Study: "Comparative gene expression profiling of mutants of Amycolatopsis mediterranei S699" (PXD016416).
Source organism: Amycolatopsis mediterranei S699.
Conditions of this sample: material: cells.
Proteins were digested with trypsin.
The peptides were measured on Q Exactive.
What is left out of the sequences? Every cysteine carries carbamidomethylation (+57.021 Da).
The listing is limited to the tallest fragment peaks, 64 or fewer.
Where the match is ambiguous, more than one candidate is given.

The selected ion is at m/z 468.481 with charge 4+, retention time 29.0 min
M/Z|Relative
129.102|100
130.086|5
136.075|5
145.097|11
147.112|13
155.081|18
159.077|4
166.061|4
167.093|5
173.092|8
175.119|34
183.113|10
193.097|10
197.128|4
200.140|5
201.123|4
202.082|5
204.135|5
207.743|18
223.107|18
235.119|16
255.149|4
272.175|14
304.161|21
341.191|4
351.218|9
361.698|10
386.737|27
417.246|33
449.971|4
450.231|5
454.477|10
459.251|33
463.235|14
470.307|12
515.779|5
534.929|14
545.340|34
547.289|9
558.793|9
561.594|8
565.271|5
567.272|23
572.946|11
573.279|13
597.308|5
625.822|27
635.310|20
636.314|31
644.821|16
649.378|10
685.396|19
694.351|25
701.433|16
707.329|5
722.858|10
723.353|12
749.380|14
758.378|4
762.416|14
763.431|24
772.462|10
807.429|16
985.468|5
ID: GPNSAGHGYEEAGVKIER (99%)
Modifications: none | Monoisotopic mass: 1869.8969 Da | Share of listed intensity explained: 38% | Backbone bonds with an ion: 14 of 17 | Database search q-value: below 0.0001 | Source protein: Dihydrolipoyl dehydrogenase (RAM_11050, A0A9R0NU49)
Annotated peaks: immonium Y at 136.08, b2 at 155.08, y1 at 175.12, y2 at 304.16, y6^2+ at 351.22, y7^2+ at 386.74, y3 at 417.25, y12^3+ at 463.24, y9^2+ at 515.78, y15^3+ at 534.93, y4 at 545.34, y16^3+ at 572.95, y16^3+ 13C at 573.28, y10^2+ at 597.31, y11^2+ at 625.82, y12^2+ at 694.35, y6 at 701.43, y13^2+ at 722.86, y14-H2O^2+ at 749.38, y14^2+ at 758.38, y7 at 772.46